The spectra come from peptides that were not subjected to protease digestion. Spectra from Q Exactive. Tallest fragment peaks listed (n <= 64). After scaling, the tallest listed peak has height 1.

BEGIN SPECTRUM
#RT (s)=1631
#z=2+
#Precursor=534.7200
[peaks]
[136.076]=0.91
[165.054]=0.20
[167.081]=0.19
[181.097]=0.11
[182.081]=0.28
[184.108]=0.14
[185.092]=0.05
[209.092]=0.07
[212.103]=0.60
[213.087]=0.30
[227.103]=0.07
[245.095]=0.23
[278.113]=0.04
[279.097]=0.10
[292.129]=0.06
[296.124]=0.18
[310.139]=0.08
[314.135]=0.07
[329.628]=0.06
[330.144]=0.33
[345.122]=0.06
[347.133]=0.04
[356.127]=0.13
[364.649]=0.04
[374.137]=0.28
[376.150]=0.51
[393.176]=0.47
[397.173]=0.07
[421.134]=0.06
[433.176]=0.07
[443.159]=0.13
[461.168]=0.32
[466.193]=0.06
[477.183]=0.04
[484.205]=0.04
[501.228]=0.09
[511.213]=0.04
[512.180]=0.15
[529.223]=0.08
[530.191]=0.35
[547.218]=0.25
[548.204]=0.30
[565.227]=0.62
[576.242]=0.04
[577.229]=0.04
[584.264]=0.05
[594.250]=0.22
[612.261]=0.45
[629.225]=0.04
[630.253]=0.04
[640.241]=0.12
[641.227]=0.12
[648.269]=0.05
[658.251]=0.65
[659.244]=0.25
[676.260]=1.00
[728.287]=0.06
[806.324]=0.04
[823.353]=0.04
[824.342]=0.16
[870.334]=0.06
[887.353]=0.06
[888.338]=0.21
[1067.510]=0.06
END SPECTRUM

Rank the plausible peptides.
M(ox)PESSQPNY (prob. 0.98)

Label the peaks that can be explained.
136.076 -> Imm-Y, 181.097 -> b2-CH4SO, 182.081 -> y1, 184.108 -> internal PN-CO, 209.092 -> internal PE-H2O, 212.103 -> internal PN, 227.103 -> internal PE, 245.095 -> b2, 278.113 -> y2-H2O, 279.097 -> y2-NH3, 296.124 -> y2, 310.139 -> b3-CH4SO, 314.135 -> internal PES, 356.127 -> b3-H2O, 374.137 -> b3, 376.150 -> y3-NH3, 393.176 -> y3, 397.173 -> b4-CH4SO, 433.176 -> a4, 443.159 -> b4-H2O, 461.168 -> b4, 484.205 -> b5-CH4SO, 529.223 -> internal PESSQ, 530.191 -> b5-H2O, 548.204 -> b5, 612.261 -> b6-CH4SO, 648.269 -> a6, 658.251 -> b6-H2O, 676.260 -> b6, 806.324 -> y7-H2O, 823.353 -> b8-CH4SO, 824.342 -> y7, 870.334 -> b8-NH3, 887.353 -> b8

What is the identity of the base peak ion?
Assignment for m/z 676.260: b6, i.e. the first 6 residues (MPESSQ), charge 1+.

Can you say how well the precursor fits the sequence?
The m/z calculates to 534.7188, so the error is +2.3 ppm.

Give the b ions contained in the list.
b2, b3, b4, b5, b6 and b8.